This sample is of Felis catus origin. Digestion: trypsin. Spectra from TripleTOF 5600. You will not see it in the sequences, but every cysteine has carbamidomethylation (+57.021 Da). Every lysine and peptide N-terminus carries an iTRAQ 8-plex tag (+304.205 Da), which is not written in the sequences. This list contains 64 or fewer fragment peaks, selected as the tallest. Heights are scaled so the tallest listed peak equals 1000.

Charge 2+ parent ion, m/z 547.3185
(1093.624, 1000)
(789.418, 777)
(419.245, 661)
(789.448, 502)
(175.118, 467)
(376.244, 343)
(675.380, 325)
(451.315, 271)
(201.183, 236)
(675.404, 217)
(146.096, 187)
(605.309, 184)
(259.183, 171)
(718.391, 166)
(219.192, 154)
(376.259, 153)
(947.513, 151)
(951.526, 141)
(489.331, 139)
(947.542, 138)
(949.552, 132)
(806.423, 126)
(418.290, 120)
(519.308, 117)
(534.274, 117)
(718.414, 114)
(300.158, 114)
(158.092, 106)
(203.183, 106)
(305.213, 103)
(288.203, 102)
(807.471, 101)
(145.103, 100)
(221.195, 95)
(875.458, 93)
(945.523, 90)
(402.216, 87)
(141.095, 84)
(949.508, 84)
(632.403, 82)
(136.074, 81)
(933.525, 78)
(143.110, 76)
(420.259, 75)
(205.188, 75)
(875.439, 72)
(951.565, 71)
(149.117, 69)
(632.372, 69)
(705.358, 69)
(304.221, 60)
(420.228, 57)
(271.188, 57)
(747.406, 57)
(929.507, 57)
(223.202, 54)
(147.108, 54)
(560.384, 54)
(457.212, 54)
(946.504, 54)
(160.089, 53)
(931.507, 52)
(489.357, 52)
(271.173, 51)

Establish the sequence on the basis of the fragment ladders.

With a charge of 2+, the precursor at m/z 547.3185 amounts to 1092.622 Da as a neutral molecule.

In the y series, reading runs from the C-terminus and begins at water plus a proton (19.018):
y1 175.118: +156.100 = R
y2 288.203: +113.085 = L/I
y3 419.245: +131.042 = M
y4 534.274: +115.029 = D
y5 605.309: +71.035 = A
y6 718.391: +113.082 = L/I
From: last y ion; to: whole peptide (MH+); difference: 375.24 = A with the terminal +304.21

We read the b series from the N-terminus, starting from a proton (1.007):
b1 376.244: +375.237 = A with the terminal +304.21
b2 489.331: +113.087 = L/I
b? 675.404: +186.073 = maybe W, or A + D, or E + G; order not shown
Delta mass, final b ion to full peptide (MH+ minus water): 400.22 = a stretch of undetermined residues

The matching peptide is AIADMLR; 1092.627 Da is its calculated mass. The steps do not tell L from I, so the letters chosen there are not shown by the ladders.

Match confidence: secure, 99%
Matched peaks:
158.092 → y1-NH3
175.118 → y1
271.173 → y2-NH3
288.203 → y2
305.213 → whole tag
376.244 → b1
402.216 → y3-NH3
419.245 → y3
489.331 → b2
534.274 → y4
605.309 → y5
675.404 → b4
718.391 → y6
806.423 → b5